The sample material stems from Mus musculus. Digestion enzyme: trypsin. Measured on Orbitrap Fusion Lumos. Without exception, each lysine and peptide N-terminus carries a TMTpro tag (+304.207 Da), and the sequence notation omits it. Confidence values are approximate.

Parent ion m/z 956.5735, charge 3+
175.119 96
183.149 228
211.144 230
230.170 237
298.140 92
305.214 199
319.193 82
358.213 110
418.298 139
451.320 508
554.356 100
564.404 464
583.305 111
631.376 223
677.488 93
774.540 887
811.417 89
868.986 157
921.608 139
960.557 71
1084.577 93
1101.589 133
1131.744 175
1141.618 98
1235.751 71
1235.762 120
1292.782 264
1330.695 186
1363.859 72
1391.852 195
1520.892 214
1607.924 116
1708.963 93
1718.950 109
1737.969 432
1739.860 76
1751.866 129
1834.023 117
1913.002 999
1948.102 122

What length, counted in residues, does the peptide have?
Peptide length = 17 residues.

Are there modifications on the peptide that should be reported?
None.

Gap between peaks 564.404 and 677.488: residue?
Spacing 113.084 -> leucine or isoleucine (L/I), residue mass 113.084.

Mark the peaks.
451.320 -> y1 +K; 564.404 -> y2 +L; 677.488 -> y3 +I; 774.540 -> y4 +P; 921.608 -> y5 +F; 1131.744 -> y7 +PL; 418.298 -> b1 +L; 554.356 -> b4++ +KQE; 1235.762 -> b5 +Q; 1292.782 -> b6 +G; 1391.852 -> b7 +V; 1520.892 -> b8 +E; 1607.924 -> b9 +S; 868.986 -> b10++ +E; 1834.023 -> b11 +P; 1718.950 -> b10-H2O; 1363.859 -> a7; 183.149 -> PL-CO internal; 211.144 -> PL internal; 358.213 -> PLF internal; 305.214 -> tag ion

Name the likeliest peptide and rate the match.
LKQEQGVESEPLFPILK
Probability: 0.99

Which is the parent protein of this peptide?
Splicing factor Cactin (Cactin, Q9CS00), residues 490 to 506.

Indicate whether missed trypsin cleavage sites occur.
1 skipped, after K2.